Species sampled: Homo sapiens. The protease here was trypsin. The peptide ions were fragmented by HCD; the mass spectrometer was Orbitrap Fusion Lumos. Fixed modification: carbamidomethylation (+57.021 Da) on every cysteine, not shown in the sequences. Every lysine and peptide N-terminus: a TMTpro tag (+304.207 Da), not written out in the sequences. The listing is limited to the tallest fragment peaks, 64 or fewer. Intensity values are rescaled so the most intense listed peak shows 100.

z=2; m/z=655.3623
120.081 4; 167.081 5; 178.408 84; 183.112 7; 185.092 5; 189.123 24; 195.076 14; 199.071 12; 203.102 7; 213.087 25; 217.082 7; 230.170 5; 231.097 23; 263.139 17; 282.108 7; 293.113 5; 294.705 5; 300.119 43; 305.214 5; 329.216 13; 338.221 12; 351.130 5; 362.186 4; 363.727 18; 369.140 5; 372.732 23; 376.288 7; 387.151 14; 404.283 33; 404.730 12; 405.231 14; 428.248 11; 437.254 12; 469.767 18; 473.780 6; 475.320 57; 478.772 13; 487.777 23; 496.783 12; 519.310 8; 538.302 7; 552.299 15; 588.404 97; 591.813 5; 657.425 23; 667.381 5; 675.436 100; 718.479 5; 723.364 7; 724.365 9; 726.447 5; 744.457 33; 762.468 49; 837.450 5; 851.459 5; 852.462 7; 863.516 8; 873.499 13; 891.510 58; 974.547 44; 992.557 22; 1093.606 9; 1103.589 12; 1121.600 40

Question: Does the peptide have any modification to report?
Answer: No modifications to list.

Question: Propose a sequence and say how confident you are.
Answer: VALSSETEVA, probability 99%

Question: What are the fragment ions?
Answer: y2 = 189.12; internal SE-H2O = 199.07; internal ET-CO = 203.10; internal ET-H2O = 213.09; internal SE = 217.08; internal ET = 231.10; tag ion = 305.21; a1 = 376.29; b1 = 404.28; b2 = 475.32; b3 = 588.40; b4-H2O = 657.43; b4 = 675.44; b5-H2O = 744.46; b5 = 762.47; a6 = 863.52; b6-H2O = 873.50; b6 = 891.51; b7-H2O = 974.55; b7 = 992.56; a8 = 1093.61; b8-H2O = 1103.59; b8 = 1121.60